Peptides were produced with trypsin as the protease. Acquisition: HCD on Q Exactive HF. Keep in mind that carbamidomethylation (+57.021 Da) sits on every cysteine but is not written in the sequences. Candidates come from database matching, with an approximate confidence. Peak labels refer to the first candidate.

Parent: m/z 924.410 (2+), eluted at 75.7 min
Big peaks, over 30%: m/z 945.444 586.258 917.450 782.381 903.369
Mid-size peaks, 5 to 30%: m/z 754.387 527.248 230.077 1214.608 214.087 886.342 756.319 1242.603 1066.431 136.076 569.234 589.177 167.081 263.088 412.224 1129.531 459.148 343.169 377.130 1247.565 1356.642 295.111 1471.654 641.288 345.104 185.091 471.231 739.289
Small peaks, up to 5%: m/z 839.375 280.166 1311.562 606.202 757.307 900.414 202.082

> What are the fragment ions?
136.08 immonium Y, 167.08 int(PS-H2O), 185.09 int(PS), 202.08 int(ND-CO), 230.08 int(ND), 263.09 y2, 343.17 b3, 345.10 int(DND), 377.13 y3, 459.15 int(NDND), 471.23 b4, 527.25 int(PSLND), 569.23 b5-NH3, 586.26 b5, 589.18 y5-NH3, 606.20 y5, 641.29 int(PSLNDN), 754.39 a7, 782.38 b7, 886.34 y8-NH3, 903.37 y8, 917.45 a8, 945.44 b8, 1066.43 y9, 1129.53 b10, 1214.61 a11, 1242.60 b11, 1356.64 b12

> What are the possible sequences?
RGEQDPVYPSLNDNDE (confidence 99%)

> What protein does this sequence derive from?
Receptor-mediated endocytosis 1 isoform II (Q7KFZ3, Caenorhabditis elegans), residues 820 to 835 (other genes whose proteins hold it: 1).

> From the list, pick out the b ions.
b3, b4, b5, b7, b8, b10, b11 and b12.

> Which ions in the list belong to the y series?
y2, y3, y5, y8 and y9.

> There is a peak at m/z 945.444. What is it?
The ion at m/z 945.444 is b8, corresponding to the first 8 residues (RGEQDPVY), charge 1+.